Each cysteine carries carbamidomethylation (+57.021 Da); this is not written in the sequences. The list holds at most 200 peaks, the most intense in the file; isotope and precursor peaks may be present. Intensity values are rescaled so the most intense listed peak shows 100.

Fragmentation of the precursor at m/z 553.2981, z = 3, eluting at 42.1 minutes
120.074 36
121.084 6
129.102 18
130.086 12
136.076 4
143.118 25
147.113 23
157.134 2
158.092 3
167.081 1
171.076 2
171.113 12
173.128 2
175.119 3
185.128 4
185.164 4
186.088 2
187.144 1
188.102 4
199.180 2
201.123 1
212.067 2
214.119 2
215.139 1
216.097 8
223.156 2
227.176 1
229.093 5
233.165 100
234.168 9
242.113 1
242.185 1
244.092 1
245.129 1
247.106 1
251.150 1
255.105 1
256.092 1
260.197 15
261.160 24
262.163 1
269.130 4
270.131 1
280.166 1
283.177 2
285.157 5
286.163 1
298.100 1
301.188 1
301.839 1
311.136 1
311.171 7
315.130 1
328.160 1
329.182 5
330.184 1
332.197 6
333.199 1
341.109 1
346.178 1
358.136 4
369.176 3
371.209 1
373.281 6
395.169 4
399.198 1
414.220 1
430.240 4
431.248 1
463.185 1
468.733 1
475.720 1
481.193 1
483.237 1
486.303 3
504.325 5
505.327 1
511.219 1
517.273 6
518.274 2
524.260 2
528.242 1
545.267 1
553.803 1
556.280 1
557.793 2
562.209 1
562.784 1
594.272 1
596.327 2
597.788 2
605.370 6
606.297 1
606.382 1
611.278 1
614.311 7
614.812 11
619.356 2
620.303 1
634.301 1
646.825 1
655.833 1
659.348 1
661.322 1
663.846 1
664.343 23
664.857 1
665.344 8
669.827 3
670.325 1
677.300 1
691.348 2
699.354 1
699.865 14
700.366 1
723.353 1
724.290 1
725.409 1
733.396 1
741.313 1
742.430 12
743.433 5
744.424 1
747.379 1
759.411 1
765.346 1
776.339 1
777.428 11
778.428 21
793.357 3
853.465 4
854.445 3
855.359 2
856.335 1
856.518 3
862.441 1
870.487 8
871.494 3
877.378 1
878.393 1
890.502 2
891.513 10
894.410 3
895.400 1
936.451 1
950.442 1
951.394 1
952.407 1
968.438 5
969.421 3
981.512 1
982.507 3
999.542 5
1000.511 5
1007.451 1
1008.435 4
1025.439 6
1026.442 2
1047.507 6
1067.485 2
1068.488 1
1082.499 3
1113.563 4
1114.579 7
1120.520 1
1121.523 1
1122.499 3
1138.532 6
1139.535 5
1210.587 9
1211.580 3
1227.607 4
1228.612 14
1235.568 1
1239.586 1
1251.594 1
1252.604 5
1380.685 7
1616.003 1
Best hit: FIAVNNEQHTMLLK - almost certain
Mods: none
Chemical formula: C74H120N20O21S
Monoisotopic mass: 1656.8658 Da
From protein: CBS domain-containing protein (SMACR_07041, A0A8S8ZXC3)
Taxon: Sordaria macrospora
Precursor neutral mass: 1656.872 Da
Peaks accounted for: 147.113 [y1]; 260.197 [y2]; 373.281 [y3]; 187.144 [y3++]; 504.325 [y4]; 605.370 [y5]; 742.430 [y6]; 870.487 [y7]; 1113.563 [y9]; 1227.607 [y10]; 614.311 [y10++]; 663.846 [y11++]; 261.160 [b2]; 332.197 [b3]; 659.348 [b6]; 129.102 [y1-H2O]; 130.086 [y1-NH3]; 242.185 [y2-H2O]; 853.465 [y7-NH3]; 981.512 [y8-H2O]; 982.507 [y8-NH3]; 1210.587 [y10-NH3]; 634.301 [b11-H2O++]; 1380.685 [b12-H2O]; 747.379 [b13-H2O++]; 233.165 [a2]; 285.157 [internal AVN]; 328.160 [internal VNN]; 346.178 [internal TML]; 358.136 [internal NNE]; 395.169 [internal EQH]; 399.198 [internal AVNN]; 483.237 [internal HTML]; 234.168 [a2 isotope]; 262.163 [b2 isotope]; 286.163 [internal AVN isotope]; 333.199 [b3 isotope]; 505.327 [y4 isotope]; 743.433 [y6 isotope]; 871.494 [y7 isotope]; 1211.580 [y10-NH3 isotope]
Apparently also in the isolation window: NTIIFSPTGR (2+, m/z 553.31): 175.119 [y1]; 216.097 [b2]; 329.182 [b3]; 430.240 [y4]; 517.273 [y5]; 664.343 [y6]; 777.428 [y7]

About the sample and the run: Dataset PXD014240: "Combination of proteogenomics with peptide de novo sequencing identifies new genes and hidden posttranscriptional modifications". Origin (species): Sordaria macrospora. Conditions of this sample: strain: R19027 (wild type); genotype: wild type; genome: PRJNA391581; material: mycelium; time: 7 days; medium: BMM liquid medium; method: trypsin digestion, pH 8. Proteins were proteolysed with trypsin.